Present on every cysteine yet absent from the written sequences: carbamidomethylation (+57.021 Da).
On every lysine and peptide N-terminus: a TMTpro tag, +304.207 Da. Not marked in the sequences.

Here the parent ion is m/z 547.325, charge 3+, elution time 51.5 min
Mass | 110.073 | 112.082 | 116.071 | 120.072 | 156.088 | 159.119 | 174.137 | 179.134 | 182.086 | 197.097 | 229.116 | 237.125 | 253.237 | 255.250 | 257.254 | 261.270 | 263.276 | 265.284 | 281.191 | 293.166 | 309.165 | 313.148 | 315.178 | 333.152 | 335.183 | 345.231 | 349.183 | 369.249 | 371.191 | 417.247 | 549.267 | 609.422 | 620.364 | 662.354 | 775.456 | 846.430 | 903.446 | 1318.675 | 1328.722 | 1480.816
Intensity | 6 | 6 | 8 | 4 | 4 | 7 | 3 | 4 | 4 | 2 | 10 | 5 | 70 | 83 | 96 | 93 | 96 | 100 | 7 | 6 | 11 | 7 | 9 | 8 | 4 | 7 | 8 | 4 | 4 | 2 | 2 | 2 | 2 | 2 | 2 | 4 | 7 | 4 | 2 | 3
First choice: KGPSIAESSR (90%)
Modifications: only the fixed ones
Calculated monoisotopic mass: 1638.9550 Da
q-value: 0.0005
Observed mass: 1638.953 Da
Order taken from the database: P3-S4, A6-E7, S8-R10
Peak annotations:
349.183  y3
903.446  y9
846.430  y8
549.267  y5
662.354  y6

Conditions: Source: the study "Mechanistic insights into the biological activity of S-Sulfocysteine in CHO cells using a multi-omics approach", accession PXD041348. Biological source: Cricetulus griseus. Sample details: run type: fraction series; strain: CHO-K1 GS; material: cells; extract: tryptic peptides, high pH reversed-phase fraction; fraction: fraction 3. Cleaved with trypsin. Note that the instrument was timsTOF Pro.